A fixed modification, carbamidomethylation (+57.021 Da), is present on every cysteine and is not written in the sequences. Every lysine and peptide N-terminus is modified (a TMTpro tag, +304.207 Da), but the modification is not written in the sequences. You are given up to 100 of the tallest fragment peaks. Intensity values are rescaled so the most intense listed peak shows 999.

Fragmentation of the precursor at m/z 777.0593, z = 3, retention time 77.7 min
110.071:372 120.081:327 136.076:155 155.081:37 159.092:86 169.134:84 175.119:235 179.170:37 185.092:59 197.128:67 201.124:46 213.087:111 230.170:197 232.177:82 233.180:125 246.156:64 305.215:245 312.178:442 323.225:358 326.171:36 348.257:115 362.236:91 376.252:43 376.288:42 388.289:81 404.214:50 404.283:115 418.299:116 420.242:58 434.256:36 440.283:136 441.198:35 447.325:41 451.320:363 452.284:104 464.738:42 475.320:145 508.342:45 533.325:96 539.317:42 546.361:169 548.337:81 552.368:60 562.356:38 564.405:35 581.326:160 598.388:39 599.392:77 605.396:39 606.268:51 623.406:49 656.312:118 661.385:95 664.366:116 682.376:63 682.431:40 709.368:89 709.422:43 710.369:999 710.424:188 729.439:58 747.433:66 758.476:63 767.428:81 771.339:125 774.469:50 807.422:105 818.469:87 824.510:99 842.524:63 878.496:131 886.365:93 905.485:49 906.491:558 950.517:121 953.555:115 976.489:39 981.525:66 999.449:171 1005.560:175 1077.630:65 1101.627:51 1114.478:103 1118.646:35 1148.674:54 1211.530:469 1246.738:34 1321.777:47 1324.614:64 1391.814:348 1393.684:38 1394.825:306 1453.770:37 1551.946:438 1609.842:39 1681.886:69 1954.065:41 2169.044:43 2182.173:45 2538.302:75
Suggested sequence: FEEPVVLPDLDDQTDHR
How sure: 99%
Competing matches: none
PTMs: only the fixed ones | Monoisotopic mass: 2328.1558 Da | Precursor error: +0.1 ppm | Cleavages seen: 14 of 16
Marked peaks: 110.071 H immonium | 120.081 F immonium | 175.119 y1 | 305.215 tag ion | 312.178 y2 | 326.171 internal EPV | 441.198 internal PDLD | 452.284 b1 | 581.326 b2 | 606.268 y10^2+ | 656.312 y5 | 682.376 a3 | 710.369 b3 | 771.339 y6 | 807.422 b4 | 878.496 a5 | 886.365 y7 | 906.491 b5 | 999.449 y8 | 1005.560 b6 | 1114.478 y9 | 1118.646 b7 | 1211.530 y10 | 1324.614 y11

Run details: The analysed material came from Rattus norvegicus. Sample conditions: material: hippocampus; time: aged (70 weeks old at start); tmt mix: ethanol gavage and water gavage rats; fraction: 12. Protease for the digest: trypsin. Mass spectrometer: Q Exactive HF.